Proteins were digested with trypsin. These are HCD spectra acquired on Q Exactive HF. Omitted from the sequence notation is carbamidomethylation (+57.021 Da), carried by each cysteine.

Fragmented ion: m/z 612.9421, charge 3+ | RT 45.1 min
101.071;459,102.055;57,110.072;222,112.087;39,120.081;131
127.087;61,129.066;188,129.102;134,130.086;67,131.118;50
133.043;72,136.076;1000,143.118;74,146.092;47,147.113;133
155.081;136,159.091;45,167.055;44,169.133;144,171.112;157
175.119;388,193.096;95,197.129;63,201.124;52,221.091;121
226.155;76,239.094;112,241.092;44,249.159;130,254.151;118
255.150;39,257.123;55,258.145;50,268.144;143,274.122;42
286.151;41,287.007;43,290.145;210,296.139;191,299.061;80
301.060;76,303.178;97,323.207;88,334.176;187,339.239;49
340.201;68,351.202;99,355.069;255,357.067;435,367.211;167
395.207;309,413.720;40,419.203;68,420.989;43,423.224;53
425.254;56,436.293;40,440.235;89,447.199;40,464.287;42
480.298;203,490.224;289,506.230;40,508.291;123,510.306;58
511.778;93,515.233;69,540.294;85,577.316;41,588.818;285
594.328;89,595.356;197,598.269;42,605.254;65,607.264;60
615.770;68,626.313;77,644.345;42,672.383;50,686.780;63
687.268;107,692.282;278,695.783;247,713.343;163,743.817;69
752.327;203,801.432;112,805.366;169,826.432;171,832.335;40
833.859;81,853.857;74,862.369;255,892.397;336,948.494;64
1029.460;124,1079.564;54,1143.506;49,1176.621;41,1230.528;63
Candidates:
#1 IGYLCSNHSISDAEDR (0.99)
Formula: C75H117N23O29S; Calculated mass: 1835.8108 Da; Error: -3.5 ppm; Backbone bonds with an ion: 14 of 15; Stretches of unproven order: A13-E14
Marked peaks: 175.119 -> y1; 290.145 -> y2; 490.224 -> y4; 605.254 -> y5; 692.282 -> y6; 805.366 -> y7; 892.397 -> y8; 1029.460 -> y9; 515.233 -> y9^2; 1143.506 -> y10; 1230.528 -> y11; 615.770 -> y11^2; 695.783 -> y12^2; 752.327 -> y13^2; 833.859 -> y14^2; 862.369 -> y15^2; 171.112 -> b2; 334.176 -> b3; 506.230 -> y9-H2O^2; 686.780 -> y12-H2O^2; 687.268 -> y12-NH3^2; 743.817 -> y13-NH3^2; 853.857 -> y15-NH3^2; 143.118 -> a2; 607.264 -> p-NH3^3; 102.055 -> imm. E; 110.072 -> imm. H; 112.087 -> imm. R-NH3; 133.043 -> imm. C(cam); 136.076 -> imm. Y